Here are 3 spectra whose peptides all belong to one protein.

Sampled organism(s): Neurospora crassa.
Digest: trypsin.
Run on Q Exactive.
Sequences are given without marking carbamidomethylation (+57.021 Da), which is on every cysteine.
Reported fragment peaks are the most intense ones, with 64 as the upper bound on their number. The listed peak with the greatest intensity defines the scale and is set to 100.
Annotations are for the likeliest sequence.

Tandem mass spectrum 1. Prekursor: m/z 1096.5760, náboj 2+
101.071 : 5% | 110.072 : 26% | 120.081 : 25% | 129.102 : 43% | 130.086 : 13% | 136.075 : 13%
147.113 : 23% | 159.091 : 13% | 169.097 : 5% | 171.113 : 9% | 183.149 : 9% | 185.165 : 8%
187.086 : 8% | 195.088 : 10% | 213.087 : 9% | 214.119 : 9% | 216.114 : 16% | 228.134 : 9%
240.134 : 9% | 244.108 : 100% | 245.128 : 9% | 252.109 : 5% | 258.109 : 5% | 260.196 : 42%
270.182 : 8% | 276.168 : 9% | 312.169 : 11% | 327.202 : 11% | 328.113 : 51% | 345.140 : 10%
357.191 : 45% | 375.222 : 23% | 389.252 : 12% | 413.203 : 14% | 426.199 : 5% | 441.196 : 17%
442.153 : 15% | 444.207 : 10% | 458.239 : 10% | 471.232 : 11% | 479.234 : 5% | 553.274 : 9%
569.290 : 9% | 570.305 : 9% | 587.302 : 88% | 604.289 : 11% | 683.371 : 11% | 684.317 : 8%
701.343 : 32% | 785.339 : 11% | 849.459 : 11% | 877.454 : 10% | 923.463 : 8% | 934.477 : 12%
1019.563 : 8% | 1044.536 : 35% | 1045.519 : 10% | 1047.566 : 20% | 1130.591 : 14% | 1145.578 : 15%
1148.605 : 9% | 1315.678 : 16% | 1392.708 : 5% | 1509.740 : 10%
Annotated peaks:
m/z 147.113: y1+
m/z 260.196: y2+
m/z 375.222: y3+
m/z 587.302: y5+
m/z 701.343: y6+
m/z 1044.536: y9+
m/z 1145.578: y10+
m/z 1315.678: y12+
m/z 1509.740: y14+
m/z 244.108: b2+
m/z 357.191: b3+
m/z 570.305: b5+
m/z 877.454: b8+
m/z 934.477: b9+
m/z 1047.566: b10+
m/z 1148.605: b11+
m/z 129.102: y1-H2O+
m/z 130.086: y1-NH3+
m/z 569.290: y5-H2O+
m/z 684.317: y6-NH3+
m/z 553.274: b5-NH3+
m/z 1130.591: b11-H2O+
m/z 216.114: a2+
m/z 171.113: int(LG)
m/z 195.088: int(GH)
m/z 213.087: int(PD)
m/z 214.119: int(VN)
m/z 228.134: int(NL)
m/z 245.128: int(PF)
m/z 252.109: int(GHG)
m/z 327.202: int(IVN)
m/z 328.113: int(PDD)
m/z 426.199: int(VNPD)
m/z 441.196: int(PDDL)
m/z 442.153: int(NPDD)
m/z 458.239: int(PFVN)
m/z 110.072: Imm-H
m/z 120.081: Imm-F
m/z 159.091: Imm-W
Possible sequences:
1. GWIVNLGHGITPFVNPDDLK (confidence 99%)

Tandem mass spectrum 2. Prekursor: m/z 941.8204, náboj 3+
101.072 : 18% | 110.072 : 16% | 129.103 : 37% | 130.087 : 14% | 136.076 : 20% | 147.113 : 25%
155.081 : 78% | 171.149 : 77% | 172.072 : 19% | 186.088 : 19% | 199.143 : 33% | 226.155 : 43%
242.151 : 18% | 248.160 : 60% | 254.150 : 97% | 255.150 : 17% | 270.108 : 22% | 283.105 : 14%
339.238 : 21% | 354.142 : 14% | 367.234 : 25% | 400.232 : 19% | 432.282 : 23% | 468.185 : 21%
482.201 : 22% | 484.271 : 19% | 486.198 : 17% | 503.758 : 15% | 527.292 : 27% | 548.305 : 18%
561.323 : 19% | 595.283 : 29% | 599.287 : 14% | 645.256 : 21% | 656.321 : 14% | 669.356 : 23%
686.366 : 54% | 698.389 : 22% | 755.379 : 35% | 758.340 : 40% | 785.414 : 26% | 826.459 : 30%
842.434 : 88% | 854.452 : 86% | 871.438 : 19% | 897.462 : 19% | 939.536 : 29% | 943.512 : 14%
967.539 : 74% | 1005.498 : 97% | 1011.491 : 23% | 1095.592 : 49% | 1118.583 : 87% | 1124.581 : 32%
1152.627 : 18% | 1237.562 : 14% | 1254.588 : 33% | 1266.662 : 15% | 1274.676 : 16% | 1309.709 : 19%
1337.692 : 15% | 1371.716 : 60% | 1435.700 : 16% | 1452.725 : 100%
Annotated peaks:
m/z 147.113: y1+
m/z 248.160: y2+
m/z 432.282: y4+
m/z 561.323: y5+
m/z 698.389: y6+
m/z 785.414: y7+
m/z 842.434: y8+
m/z 1005.498: y9+
m/z 1118.583: y10+
m/z 1274.676: y12+
m/z 1371.716: y13+
m/z 686.366: y13++
m/z 199.143: b2+
m/z 527.292: b5+
m/z 755.379: b7+
m/z 854.452: b8+
m/z 967.539: b9+
m/z 484.271: b9++
m/z 1095.592: b10+
m/z 548.305: b10++
m/z 1152.627: b11+
m/z 1266.662: b12+
m/z 1337.692: b13+
m/z 669.356: b13++
m/z 1452.725: b14+
m/z 129.103: y1-H2O+
m/z 130.087: y1-NH3+
m/z 1435.700: b14-NH3+
m/z 171.149: a2+
m/z 826.459: a8+
m/z 1309.709: a13+
m/z 155.081: int(PG)
m/z 172.072: int(GN)
m/z 186.088: int(QG)
m/z 242.151: int(LQ)
m/z 254.150: int(PGV)
m/z 270.108: int(DPG)
m/z 354.142: int(SHE)
m/z 367.234: int(PGVL)
m/z 101.072: Imm-Q
m/z 110.072: Imm-H
m/z 136.076: Imm-Y
Possible sequences:
1. VVGDRPMVLQGNADPGVLYGSHEAITK (confidence 99%)

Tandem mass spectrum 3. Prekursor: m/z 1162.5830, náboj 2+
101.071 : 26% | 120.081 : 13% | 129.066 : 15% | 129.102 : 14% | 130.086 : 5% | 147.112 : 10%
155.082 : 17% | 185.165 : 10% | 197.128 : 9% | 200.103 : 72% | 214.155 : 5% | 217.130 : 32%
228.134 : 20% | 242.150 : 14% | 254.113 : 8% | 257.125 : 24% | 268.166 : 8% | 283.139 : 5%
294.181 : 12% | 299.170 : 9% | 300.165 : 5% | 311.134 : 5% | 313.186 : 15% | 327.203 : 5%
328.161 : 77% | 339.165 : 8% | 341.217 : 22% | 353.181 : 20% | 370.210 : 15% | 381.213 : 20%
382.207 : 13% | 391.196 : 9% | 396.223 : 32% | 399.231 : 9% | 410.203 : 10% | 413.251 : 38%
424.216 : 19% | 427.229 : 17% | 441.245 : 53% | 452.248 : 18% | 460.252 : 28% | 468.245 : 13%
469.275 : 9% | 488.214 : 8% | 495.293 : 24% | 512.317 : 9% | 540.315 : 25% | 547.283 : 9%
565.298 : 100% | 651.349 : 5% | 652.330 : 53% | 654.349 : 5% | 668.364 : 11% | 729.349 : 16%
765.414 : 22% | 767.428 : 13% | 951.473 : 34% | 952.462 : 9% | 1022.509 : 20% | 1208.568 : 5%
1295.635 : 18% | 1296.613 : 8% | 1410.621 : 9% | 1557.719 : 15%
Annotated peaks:
m/z 147.112: y1+
m/z 294.181: y2+
m/z 381.213: y3+
m/z 468.245: y4+
m/z 565.298: y5+
m/z 652.330: y6+
m/z 765.414: y7+
m/z 951.473: y9+
m/z 1022.509: y10+
m/z 1295.635: y12+
m/z 1557.719: y14+
m/z 129.066: b2+
m/z 200.103: b3+
m/z 328.161: b4+
m/z 441.245: b5+
m/z 540.315: b6+
m/z 129.102: y1-H2O+
m/z 130.086: y1-NH3+
m/z 547.283: y5-H2O+
m/z 311.134: b4-NH3+
m/z 424.216: b5-NH3+
m/z 651.349: b7-NH3+
m/z 101.071: a2+
m/z 300.165: a4+
m/z 413.251: a5+
m/z 512.317: a6+
m/z 214.155: int(QI-CO)
m/z 228.134: int(VQ)
m/z 242.150: int(QI)
m/z 257.125: int(GAQ)
m/z 313.186: int(AQI)
m/z 327.203: int(VQV)
m/z 341.217: int(QIV)
m/z 370.210: int(GAQI)
m/z 469.275: int(QIVQ)
m/z 120.081: Imm-F
Possible sequences:
1. AGAQIVQVFDSWAGELSPSSFK (confidence 99%)

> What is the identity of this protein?
Uroporphyrinogen decarboxylase (NCU02771, Q7SE23).

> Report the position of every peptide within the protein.
AGAQIVQVFDSWAGELSPSSFK (237-258), VVGDRPMVLQGNADPGVLYGSHEAITK (322-348), GWIVNLGHGITPFVNPDDLK (365-384).

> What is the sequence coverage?
Coverage = 69/398 residues = 17%.